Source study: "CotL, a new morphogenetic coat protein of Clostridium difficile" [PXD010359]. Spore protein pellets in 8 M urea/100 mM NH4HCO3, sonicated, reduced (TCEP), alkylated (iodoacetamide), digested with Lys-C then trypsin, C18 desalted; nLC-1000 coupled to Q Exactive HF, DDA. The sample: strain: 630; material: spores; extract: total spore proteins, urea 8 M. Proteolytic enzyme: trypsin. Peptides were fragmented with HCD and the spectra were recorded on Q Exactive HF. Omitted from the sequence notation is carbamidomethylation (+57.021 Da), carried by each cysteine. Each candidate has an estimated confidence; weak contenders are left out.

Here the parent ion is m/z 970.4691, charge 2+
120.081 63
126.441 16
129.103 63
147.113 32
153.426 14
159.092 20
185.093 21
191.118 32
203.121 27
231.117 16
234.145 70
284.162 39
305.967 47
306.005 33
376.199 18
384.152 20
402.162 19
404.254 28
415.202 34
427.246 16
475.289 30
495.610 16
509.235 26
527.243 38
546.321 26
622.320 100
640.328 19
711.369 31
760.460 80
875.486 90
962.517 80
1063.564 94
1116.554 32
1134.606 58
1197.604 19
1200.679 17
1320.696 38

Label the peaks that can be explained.
* 120.081 = imm F
* 129.103 = y1-H2O
* 147.113 = y1
* 159.092 = imm W
* 191.118 = a2
* 234.145 = y2
* 404.254 = y4
* 475.289 = y5
* 546.321 = y6
* 711.369 = y14++
* 760.460 = y8
* 875.486 = y9
* 962.517 = y10
* 1063.564 = y11
* 1134.606 = y12
* 1320.696 = y13

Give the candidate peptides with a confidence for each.
AFGGADTWATSN(+0.98)TIAAGISK
Posterior probability: 0.99

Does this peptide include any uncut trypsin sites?
Count: 0.

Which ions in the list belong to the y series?
y1, y2, y4, y5, y6, y8, y9, y10, y11, y12, y13 and y14.

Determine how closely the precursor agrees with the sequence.
-4.5 ppm, based on a calculated m/z of 970.4734.

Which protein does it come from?
Electron transfer flavoprotein small subunit (etfB1, Q188I4), residues 89 to 108.